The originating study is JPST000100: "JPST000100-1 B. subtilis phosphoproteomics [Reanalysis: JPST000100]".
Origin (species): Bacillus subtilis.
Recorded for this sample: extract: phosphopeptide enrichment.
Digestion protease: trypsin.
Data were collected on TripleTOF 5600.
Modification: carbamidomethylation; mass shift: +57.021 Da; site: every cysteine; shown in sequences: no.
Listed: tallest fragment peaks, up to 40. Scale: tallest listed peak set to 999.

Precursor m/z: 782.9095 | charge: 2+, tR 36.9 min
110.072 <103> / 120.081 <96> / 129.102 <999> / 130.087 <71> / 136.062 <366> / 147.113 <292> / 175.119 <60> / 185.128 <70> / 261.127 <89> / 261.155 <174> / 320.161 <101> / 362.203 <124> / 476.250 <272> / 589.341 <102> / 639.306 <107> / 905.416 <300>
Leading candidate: KLTAFVHEYSQNK
Probability: 0.90
Modified residues: none; Elemental formula: C71H109N19O21; Theoretical neutral mass: 1563.8045 Da; Precursor mass error: -0.1 ppm; Intensity explained: 76%; Cleavages seen: 5 of 12; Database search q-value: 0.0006; Source protein: Uroporphyrinogen decarboxylase (hemE, P32395); Protein positions: 335-347; Organism: Bacillus subtilis; Neutral mass: 1563.804 Da; Residues whose order the peaks leave open: K1-V6, H7-E8, S10-Q11
Interpreted peaks:
y1-H2O 129.102
y7 905.416
y1 147.113
y4 476.250
y2 261.155
y5 639.306
immonium H 110.072
int(TAF) 320.161
immonium F 120.081
y1-NH3 130.087